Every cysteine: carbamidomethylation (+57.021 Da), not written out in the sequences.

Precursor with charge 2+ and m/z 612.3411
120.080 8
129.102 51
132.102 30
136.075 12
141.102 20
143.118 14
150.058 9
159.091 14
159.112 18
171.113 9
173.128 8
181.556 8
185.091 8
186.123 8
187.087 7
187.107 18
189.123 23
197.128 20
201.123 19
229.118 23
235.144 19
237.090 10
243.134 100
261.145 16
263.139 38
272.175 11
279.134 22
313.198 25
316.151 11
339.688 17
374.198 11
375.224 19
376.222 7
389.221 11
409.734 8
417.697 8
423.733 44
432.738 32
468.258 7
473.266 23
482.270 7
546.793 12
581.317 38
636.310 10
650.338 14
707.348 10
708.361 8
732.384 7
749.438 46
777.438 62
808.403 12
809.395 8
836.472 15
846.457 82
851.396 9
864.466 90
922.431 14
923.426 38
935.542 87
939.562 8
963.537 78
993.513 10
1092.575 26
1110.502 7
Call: GVRPGGGPVSVEL - 0.99
Calculated monoisotopic mass: 1222.6670 Da | Precursor mass error: +0.5 ppm | Backbone bonds with an ion: 7 of 12 | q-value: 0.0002 | Species: Homo sapiens | Observed mass: 1222.668 Da | Residues the ladder does not order: G1-R3, P4-G7
Ion assignments:
132.102  y1 +L
261.145  y2 +E
313.198  b3 +GVR
581.317  b7
339.688  b8^2 +P
777.438  b9 +V
389.221  b9^2
864.466  b10 +S
432.738  b10^2
963.537  b11 +V
482.270  b11^2
1092.575  b12 +E
546.793  b12^2
243.134  y2-H2O
846.457  b10-H2O
423.733  b10-H2O^2
473.266  b11-H2O^2
129.102  a2
749.438  a9
836.472  a10
935.542  a11
159.112  VS-CO internal
187.107  VS internal
197.128  PV internal
201.123  VE-CO internal
229.118  VE internal
316.151  SVE internal

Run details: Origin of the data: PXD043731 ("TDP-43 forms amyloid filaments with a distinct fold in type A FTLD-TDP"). Source organism: Homo sapiens. The peptides come from proteins digested with chymotrypsin. Mass spectrometer: Orbitrap Eclipse. Fragmentation method: HCD.